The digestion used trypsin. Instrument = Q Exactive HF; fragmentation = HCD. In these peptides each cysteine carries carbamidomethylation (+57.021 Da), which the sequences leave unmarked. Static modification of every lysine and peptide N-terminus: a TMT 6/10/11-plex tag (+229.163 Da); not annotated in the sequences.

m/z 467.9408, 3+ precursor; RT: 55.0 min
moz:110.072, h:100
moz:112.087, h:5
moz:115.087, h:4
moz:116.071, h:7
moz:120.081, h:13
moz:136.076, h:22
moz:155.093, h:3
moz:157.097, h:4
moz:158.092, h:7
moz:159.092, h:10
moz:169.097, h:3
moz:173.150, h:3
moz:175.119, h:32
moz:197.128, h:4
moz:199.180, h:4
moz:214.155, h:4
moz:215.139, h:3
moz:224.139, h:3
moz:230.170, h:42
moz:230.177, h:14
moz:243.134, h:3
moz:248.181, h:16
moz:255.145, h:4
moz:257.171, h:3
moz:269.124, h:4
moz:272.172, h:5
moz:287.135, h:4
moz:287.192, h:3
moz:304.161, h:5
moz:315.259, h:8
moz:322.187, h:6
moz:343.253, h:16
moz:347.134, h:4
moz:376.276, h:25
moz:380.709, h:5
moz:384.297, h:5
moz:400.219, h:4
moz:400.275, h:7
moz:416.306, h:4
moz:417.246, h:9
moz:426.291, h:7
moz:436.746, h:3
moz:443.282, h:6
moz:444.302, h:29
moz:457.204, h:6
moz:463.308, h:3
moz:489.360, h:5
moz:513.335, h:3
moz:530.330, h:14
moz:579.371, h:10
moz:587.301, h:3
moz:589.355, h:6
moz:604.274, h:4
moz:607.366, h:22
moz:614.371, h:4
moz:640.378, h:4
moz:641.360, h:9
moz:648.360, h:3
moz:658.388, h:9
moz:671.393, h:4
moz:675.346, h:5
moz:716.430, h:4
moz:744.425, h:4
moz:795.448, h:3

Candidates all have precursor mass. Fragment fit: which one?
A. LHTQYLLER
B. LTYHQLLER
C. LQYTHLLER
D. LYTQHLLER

The peptide is LTYHQLLER (B). b and y ions matched in the spectrum: 6 for A, 11 for B, 6 for C and 8 for D.

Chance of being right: 99%
Fragment ions: 110.072: imm(H) | 112.087: imm(R-NH3) | 136.076: imm(Y) | 158.092: y1-NH3+ | 175.119: y1+ | 215.139: internal LE-CO | 230.170: whole tag | 243.134: internal LE | 287.135: y2-NH3+ | 304.161: y2+ | 315.259: a1+ | 343.253: b1+ | 400.219: y3-NH3+ | 416.306: a2+ | 417.246: y3+ | 426.291: b2-H2O+ | 436.746: b5++ | 444.302: b2+ | 530.330: y4+ | 579.371: a3+ | 589.355: b3-H2O+ | 607.366: b3+ | 640.378: y5-H2O+ | 641.360: y5-NH3+ | 658.388: y5+ | 716.430: a4+ | 744.425: b4+ | 795.448: y6+